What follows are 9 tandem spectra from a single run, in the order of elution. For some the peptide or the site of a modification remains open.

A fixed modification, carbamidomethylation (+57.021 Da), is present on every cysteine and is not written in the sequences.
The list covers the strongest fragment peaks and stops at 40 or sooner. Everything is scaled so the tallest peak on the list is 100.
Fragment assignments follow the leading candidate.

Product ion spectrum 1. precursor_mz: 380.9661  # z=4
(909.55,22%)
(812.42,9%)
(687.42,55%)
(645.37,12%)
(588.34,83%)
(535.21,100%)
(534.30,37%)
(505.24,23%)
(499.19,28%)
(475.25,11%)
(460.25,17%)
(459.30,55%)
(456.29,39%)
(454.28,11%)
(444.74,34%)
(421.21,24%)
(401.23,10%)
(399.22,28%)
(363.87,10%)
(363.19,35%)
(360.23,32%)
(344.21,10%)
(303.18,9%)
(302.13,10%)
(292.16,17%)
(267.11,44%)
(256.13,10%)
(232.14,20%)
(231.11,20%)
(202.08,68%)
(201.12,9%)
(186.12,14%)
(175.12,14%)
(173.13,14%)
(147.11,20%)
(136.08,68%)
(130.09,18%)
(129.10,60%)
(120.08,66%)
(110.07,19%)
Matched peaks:
129.10: y1-H2O+
130.09: y1-NH3+
136.08: imm(Y)
147.11: y1+
292.16: b2+
344.21: y6++
360.23: y3+
401.23: y7++
421.21: b3+
444.74: y8++
459.30: y4+
534.30: b4+
588.34: y5+
687.42: y6+
Putative IDs: {"YKEIVSNVEVGRK": "high, 99%"}

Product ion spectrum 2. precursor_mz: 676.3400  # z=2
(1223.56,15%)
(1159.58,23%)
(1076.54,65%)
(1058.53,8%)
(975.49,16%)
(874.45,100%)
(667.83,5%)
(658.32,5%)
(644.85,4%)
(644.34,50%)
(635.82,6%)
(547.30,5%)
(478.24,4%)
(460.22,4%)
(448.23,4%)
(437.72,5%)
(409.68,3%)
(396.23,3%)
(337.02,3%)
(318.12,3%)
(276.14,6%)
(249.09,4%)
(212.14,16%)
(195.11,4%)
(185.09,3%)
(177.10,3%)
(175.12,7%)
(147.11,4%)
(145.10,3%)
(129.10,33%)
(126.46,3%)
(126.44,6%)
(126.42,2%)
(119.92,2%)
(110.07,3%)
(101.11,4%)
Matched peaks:
101.11: a1+
175.12: y1+
212.14: b2-CH4SO+
249.09: int M[Oxidation]T
276.14: b2+
318.12: y2-NH3+
437.72: y7++
448.23: y3+
460.22: b4-H2O+
478.24: b4+
547.30: y4+
644.34: p-CH4SO++
658.32: b6-H2O+
667.83: p-NH3++
874.45: y7+
975.49: y8+
1058.53: y9-H2O+
1076.54: y9+
1159.58: y10-CH4SO+
1223.56: y10+
Putative IDs: {"KM[Oxidation]TTPTEVLCR": "high, 99%"}

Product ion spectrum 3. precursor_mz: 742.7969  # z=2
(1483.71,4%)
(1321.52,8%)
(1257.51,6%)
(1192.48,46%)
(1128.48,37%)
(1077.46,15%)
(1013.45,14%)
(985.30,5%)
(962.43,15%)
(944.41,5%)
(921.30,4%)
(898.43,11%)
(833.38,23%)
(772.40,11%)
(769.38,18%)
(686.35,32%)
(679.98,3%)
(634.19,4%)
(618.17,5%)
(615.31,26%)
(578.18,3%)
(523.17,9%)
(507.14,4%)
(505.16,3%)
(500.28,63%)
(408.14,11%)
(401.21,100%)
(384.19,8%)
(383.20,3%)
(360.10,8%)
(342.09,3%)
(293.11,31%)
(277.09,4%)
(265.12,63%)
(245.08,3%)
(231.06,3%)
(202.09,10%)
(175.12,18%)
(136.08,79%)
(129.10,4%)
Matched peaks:
136.08: imm(Y)
175.12: y1+
231.06: int DD
245.08: int ED
265.12: a2+
277.09: int EM[Oxidation]
293.11: b2+
342.09: int EDD-H2O
360.10: int EDD
383.20: y3-H2O+
384.19: y3-NH3+
401.21: y3+
408.14: b3+
500.28: y4+
505.16: b4-H2O+
507.14: int DDEM[Oxidation]
523.17: b4+
615.31: y5+
634.19: b5-H2O+
686.35: y6+
769.38: y7-CH4SO+
833.38: y7+
898.43: y8-CH4SO+
944.41: y8-H2O+
962.43: y8+
1013.45: y9-CH4SO+
1077.46: y9+
1128.48: y10-CH4SO+
1192.48: y10+
1321.52: y11+
Putative IDs: {"YEDDEM[Oxidation]ADVPER": "high, 99%"}

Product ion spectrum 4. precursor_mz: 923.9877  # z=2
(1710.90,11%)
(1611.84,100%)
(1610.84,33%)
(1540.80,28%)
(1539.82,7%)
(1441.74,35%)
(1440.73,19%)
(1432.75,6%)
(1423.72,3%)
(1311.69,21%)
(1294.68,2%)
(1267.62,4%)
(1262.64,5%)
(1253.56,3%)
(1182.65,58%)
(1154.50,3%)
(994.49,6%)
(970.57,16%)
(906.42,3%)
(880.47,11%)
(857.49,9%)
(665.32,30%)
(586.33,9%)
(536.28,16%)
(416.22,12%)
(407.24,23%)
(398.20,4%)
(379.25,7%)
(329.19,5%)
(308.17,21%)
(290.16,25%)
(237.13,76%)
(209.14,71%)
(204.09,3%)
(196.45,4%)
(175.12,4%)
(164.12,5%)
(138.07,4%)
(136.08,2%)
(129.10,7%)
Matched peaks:
175.12: y1+
209.14: a2+
237.13: b2+
290.16: b3-H2O+
308.17: b3+
329.19: y3+
379.25: a4+
407.24: b4+
416.22: y4+
536.28: b5+
586.33: y6+
665.32: b6+
857.49: y9+
970.57: y10+
1182.65: y12+
1311.69: y13+
1423.72: y14-NH3+
1440.73: y14+
1539.82: y15+
1610.84: y16+
Putative IDs: {"HVAVEEPDITAVAVSPGR": "high, 99%"}

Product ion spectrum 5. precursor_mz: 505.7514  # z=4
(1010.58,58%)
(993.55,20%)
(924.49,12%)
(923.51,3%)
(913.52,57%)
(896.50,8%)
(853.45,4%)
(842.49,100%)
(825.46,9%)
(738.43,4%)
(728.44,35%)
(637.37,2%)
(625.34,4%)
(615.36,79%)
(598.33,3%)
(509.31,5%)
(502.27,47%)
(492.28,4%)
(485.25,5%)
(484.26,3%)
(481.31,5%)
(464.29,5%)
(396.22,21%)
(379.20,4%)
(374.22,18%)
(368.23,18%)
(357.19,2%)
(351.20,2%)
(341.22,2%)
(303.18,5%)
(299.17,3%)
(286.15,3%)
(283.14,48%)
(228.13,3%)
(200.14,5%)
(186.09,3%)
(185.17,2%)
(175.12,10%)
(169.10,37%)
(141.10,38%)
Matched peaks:
185.17: a2+
Putative IDs: {"VLDGIEHNLDDLHWSEK": "low, 60%"}

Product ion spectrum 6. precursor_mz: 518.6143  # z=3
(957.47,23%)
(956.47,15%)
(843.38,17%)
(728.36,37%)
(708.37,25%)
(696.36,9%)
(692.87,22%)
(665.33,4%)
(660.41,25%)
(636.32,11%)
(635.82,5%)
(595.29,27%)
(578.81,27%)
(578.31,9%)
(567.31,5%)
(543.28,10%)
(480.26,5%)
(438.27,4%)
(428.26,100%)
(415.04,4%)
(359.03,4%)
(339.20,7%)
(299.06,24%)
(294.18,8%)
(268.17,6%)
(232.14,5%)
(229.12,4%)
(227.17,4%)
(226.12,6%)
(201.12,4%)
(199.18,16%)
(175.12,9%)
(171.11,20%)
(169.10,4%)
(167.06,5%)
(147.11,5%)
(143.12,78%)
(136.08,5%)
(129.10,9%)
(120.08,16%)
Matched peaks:
143.12: a2+
171.11: b2+
175.12: y1+
232.14: y2+
428.26: y4+
543.28: y5+
578.31: y10++
635.82: y11++
Putative IDs: {"GILDVRDLEDPVGR": "high, 99%"}

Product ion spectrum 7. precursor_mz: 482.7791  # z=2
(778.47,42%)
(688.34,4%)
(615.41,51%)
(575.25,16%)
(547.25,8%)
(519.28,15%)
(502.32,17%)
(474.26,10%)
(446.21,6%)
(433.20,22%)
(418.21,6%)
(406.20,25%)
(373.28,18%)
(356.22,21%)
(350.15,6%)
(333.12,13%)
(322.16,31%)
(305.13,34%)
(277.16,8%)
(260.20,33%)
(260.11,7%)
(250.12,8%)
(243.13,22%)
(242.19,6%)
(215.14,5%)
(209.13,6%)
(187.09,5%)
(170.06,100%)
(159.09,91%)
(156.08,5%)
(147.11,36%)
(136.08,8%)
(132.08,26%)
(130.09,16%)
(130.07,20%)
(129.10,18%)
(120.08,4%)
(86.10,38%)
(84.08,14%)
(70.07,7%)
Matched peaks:
84.08: imm(K-NH3)
86.10: imm(L/I)
129.10: y1-H2O+
130.09: y1-NH3+
136.08: imm(Y)
147.11: y1+
159.09: imm(W)
215.14: int LE-CO
242.19: y2-H2O+
243.13: int LE
260.20: y2+
322.16: a2+
350.15: b2+
356.22: int LEI
373.28: y3+
406.20: int YLE
474.26: p-NH3++
502.32: y4+
519.28: int YLEI
615.41: y5+
778.47: y6+
Putative IDs: {"WYLEILK": "high, 99%"}

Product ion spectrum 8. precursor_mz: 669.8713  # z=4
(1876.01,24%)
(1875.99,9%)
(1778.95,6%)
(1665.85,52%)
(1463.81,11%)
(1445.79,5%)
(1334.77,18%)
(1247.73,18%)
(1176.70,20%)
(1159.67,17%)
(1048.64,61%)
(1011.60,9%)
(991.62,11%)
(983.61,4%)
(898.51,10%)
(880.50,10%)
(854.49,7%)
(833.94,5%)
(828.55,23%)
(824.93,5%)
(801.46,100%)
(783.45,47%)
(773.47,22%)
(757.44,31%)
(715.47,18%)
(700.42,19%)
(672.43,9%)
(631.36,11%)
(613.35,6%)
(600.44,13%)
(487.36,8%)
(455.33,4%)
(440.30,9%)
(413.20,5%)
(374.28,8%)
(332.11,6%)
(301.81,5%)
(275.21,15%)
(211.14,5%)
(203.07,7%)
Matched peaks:
203.07: int SD
211.14: int PI
275.21: y2+
332.11: int SDE
374.28: y3+
413.20: int PISD
440.30: b4+
487.36: y4+
600.44: y5+
700.42: b6+
715.47: y6+
773.47: a7+
783.45: b7-H2O+
801.46: b7+
824.93: y15-NH3++
828.55: y7+
880.50: b8-H2O+
898.51: b8+
983.61: a9+
991.62: y8+
1011.60: b9+
1048.64: y9+
1159.67: y10-NH3+
1176.70: y10+
1247.73: y11+
1334.77: y12+
1445.79: y13-H2O+
1463.81: y13+
1665.85: y15+
1778.95: y16+
1876.01: y17+
Putative IDs: {"AVLRPYTPISDESAQGYIDLLVKK": "high, 99%"}

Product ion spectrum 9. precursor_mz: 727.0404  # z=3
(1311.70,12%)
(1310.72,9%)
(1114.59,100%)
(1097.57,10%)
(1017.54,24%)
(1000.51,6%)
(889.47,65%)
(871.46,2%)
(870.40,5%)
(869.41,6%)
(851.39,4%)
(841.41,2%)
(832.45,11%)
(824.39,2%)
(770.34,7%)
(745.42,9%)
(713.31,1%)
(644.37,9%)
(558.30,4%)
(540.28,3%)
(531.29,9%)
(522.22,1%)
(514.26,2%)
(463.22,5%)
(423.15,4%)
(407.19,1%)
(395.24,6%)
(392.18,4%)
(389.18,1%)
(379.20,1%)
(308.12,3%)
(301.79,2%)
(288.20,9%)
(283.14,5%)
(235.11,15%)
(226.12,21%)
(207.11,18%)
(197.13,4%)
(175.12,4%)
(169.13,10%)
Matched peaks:
175.12: y1+
197.13: int VP
207.11: a2+
226.12: int PQ
235.11: b2+
283.14: int PQG
288.20: y2+
308.12: int SYG
392.18: int YLD
407.19: int SYGV
423.15: int DSYG
463.22: b4+
514.26: y4-NH3+
531.29: y4+
644.37: y5+
713.31: b6+
745.42: y6+
770.34: b7+
832.45: y7+
841.41: a8+
851.39: b8-H2O+
869.41: b8+
871.46: y8-H2O+
889.47: y8+
1000.51: y9-NH3+
1017.54: y9+
1097.57: y10-NH3+
1114.59: y10+
1310.72: y12+
Putative IDs: {"AYLDSYGVPVPQGSTLNELR": "high, 99%"}

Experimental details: Sample species: Sordaria macrospora. Digested with trypsin.